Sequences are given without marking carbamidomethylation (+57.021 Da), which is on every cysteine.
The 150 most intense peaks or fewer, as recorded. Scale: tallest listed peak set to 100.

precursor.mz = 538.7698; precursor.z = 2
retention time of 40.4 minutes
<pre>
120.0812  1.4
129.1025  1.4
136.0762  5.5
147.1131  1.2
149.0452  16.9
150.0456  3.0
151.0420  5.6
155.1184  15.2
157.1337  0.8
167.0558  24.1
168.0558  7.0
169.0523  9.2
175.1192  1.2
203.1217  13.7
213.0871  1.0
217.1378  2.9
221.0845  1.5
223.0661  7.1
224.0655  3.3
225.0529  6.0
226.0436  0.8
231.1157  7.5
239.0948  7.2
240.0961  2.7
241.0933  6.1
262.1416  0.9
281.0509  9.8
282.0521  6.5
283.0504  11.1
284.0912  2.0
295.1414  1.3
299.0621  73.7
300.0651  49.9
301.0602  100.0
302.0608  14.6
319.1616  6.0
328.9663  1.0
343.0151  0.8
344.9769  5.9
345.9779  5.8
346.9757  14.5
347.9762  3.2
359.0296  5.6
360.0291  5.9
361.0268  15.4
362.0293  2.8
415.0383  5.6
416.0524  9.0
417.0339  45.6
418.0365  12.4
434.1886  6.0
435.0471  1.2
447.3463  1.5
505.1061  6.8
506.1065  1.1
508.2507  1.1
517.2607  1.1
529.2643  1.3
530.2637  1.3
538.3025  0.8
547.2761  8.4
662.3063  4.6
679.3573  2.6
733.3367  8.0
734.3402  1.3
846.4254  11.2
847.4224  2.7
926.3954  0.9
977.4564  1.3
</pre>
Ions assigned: 147.1131 y1+ +K, 262.1416 y2+ +D, 319.1616 y3+ +G, 434.1886 y4+ +N(+0.98), 547.2761 y5+ +L, 662.3063 y6+ +D, 733.3367 y7+ +A, 846.4254 y8+ +I, 977.4564 y9+ +M, 231.1157 b2+ +VM, 129.1025 y1-H2O+, 529.2643 y5-H2O+, 203.1217 a2+, 734.3402 y7+ isotope, 847.4224 y8+ isotope
Proposed sequence: VMIADLN(+0.98)GDK
Estimated confidence: 90%
Calculated monoisotopic mass: 1075.5220 Da
From protein: Hypothetical 7-alpha-hydroxysteroid dehydrogenase (BruAb1_1605, Q57BQ6)
Position in protein: 40-49
Taxon: Brucella abortus
Neutral mass: 1075.525 Da
Residues the ladder does not order: none

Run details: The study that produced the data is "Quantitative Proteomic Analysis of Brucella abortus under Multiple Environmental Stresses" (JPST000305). Sample organism: Brucella abortus. Digestion was done with trypsin. Spectra were acquired on Q Exactive.